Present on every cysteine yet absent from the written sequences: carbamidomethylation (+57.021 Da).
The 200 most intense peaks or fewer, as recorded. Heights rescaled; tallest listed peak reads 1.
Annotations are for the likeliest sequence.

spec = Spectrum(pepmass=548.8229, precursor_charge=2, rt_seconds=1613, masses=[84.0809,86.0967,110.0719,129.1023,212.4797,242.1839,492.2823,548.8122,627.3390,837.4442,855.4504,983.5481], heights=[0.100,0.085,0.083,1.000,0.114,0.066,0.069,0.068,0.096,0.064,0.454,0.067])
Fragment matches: y5 = 627.3390; y7 = 855.4504; y8 = 983.5481; y8^2 = 492.2823; b2 = 242.1839; b7 = 837.4442; y1-18 = 129.1023; Imm-K-17 = 84.0809; Imm-L/I = 86.0967; Imm-H = 110.0719
Leading candidate: IKDLTEHLK
Confidence in the match: secure
Competing matches: nothing close
Chemical formula: C49H85N13O15; Error: +2.2 ppm; Explained intensity: 92%; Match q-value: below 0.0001; Stretches of unproven order: D3-L4, T5-H7, L8-K9

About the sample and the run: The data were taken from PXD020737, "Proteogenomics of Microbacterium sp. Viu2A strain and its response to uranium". Organism: Microbacterium sp. Proteins separated briefly by SDS-PAGE, excised as polyacrylamide bands, trypsin-digested; peptides analysed by nanoLC-MS/MS on a Q Exactive HF with a 180-min gradient. Sample conditions: strain: Viu2A. The peptides come from proteins digested with trypsin. Acquisition instrument: Q Exactive HF.